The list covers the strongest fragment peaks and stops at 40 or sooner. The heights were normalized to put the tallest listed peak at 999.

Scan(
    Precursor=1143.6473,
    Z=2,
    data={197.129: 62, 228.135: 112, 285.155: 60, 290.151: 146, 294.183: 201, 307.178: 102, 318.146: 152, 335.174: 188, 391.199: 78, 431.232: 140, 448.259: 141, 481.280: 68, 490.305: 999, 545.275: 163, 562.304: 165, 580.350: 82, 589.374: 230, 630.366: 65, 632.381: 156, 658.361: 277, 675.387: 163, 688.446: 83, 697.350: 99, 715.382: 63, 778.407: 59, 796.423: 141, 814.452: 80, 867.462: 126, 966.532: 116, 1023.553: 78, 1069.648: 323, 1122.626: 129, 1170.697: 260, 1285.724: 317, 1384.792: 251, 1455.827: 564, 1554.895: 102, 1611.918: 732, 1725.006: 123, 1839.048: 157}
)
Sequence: K[Carbamyl]YINIGVAVDTPNGLVVPVFK
Probability correct: 90%
Close rivals: none in contention
Modified residues: carbamylation on K1 | Elemental formula: C107H172N26O29 | Calculated mass: 2285.2784 Da | Error: +0.7 ppm | Matched intensity: 85% | Bonds covered: 14 of 20 | Precursor neutral mass: 2285.280 Da
Assignments: 294.183 is y2 +FK, 490.305 is y4 +PV, 589.374 is y5 +V, 688.446 is y6 +V, 1069.648 is y10, 1170.697 is y11 +T, 1285.724 is y12 +D, 1384.792 is y13 +V, 1455.827 is y14 +A, 1554.895 is y15 +V, 1611.918 is y16 +G, 1725.006 is y17 +I, 1839.048 is y18 +N, 335.174 is b2 +K[Carbamyl]Y, 448.259 is b3 +I, 562.304 is b4 +N, 675.387 is b5 +I, 318.146 is b2-NH3, 431.232 is b3-NH3, 545.275 is b4-NH3, 658.361 is b5-NH3, 715.382 is b6-NH3, 814.452 is b7-NH3, 307.178 is a2, 197.129 is VP internal, 228.135 is IN internal, 285.155 is NIG internal, 391.199 is YIN internal, 481.280 is PNGLV internal, 580.350 is PNGLVV internal

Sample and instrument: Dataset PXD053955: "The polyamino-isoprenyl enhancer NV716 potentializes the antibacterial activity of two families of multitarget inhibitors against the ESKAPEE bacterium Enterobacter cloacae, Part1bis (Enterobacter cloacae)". This one is from Enterobacter cloacae. Sample conditions: strain: ATCC 23355; material: cell lysate; extract: streptavidin enrichment of click-labelled proteins. Protein cleavage by trypsin. Instrument of acquisition: Q Exactive Plus. Fragment peaks have been charge-reduced to 1+ wherever their charge could be determined.